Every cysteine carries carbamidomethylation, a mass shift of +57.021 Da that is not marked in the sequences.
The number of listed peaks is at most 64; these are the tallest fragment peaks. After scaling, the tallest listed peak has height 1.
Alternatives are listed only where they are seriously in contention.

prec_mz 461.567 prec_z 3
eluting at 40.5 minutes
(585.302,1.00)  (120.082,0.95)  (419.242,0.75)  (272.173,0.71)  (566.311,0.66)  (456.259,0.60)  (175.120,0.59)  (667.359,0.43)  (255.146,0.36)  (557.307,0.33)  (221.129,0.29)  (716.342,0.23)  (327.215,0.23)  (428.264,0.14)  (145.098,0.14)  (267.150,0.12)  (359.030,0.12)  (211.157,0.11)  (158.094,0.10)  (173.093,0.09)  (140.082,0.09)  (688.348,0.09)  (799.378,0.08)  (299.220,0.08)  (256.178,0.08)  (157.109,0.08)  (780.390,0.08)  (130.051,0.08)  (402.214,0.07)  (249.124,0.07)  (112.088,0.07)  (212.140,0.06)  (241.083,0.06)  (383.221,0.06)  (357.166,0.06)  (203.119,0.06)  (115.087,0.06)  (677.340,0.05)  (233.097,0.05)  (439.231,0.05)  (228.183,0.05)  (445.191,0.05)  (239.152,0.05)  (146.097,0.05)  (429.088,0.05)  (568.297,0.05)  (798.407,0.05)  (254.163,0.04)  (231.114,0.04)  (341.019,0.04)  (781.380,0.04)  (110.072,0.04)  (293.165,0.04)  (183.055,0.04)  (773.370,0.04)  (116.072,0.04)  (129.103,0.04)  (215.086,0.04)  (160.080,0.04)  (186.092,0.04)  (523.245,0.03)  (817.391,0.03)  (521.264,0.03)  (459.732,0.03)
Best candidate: RVAEEMTFFPR
ID confidence: high, 99%
Other candidates: none
Modified residues: none
Elemental formula: C62H95N17O17S
Bond coverage: 9 of 10
Protein match: Torsin-1B (TOR1B, O14657)
Position in protein: 306-316
Protein's organism: Homo sapiens
Precursor neutral mass: 1381.679 Da
Order not shown by the fragments: R1-V2
Fragment ions:
175.12  y1 +R
272.17  y2 +P
419.24  y3 +F
566.31  y4 +F
667.36  y5 +T
798.41  y6 +M
256.18  b2 +RV
327.22  b3 +A
456.26  b4 +E
585.30  b5 +E
716.34  b6 +M
817.39  b7 +T
157.11  y1-H2O
158.09  y1-NH3
254.16  y2-H2O
255.15  y2-NH3
402.21  y3-NH3
780.39  y6-H2O
781.38  y6-NH3
239.15  b2-NH3
439.23  b4-NH3
799.38  b7-H2O
228.18  a2
299.22  a3
428.26  a4
557.31  a5
688.35  a6
215.09  internal-MT-H2O
221.13  internal-TF-CO
231.11  internal-TF-H2O
233.10  internal-MT
249.12  internal-TF
112.09  R-NH3 immonium
120.08  F immonium

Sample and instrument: Sample species: Homo sapiens. Fragmentation method: HCD.